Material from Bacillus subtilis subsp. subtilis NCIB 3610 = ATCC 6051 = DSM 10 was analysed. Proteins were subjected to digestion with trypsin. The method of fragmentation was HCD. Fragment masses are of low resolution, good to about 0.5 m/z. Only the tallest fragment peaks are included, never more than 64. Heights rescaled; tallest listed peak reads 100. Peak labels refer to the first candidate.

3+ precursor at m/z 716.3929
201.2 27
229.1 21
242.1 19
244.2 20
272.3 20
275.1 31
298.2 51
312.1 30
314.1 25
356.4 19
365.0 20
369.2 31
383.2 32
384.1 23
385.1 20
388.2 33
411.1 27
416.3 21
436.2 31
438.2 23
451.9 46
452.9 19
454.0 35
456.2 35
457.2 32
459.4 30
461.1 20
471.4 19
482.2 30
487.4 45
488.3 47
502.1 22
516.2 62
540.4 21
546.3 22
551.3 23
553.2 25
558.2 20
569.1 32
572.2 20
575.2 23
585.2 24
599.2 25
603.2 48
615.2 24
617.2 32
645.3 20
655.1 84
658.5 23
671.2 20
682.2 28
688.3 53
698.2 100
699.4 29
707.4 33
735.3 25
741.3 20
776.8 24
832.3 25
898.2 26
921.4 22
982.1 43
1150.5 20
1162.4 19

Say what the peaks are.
{"y2": 275.1, "y3": 388.2, "y4": 459.4, "y5": 572.2, "y7": 921.4, "y9": 1150.5, "y11 2+": 698.2, "y12 2+": 741.3, "y13 2+": 776.8, "y15 2+": 898.2, "y15 3+": 599.2, "y17 2+": 982.1, "y17 3+": 655.1, "b5": 482.2, "y6 or b8-H2O": 735.3}

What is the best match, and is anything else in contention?
1) IAPAEIASMLNDWYLAIKK: confident

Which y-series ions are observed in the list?
y2, y3, y4, y5, y7, y9, y11, y12, y13, y15 and y17.

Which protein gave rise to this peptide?
Regulatory protein RapG (rapG, O32294), residues 4 to 22.

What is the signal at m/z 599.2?
m/z 599.2 corresponds to y15 3+, i.e. the last 15 residues (EIASMLNDWYLAIKK), charge 3+.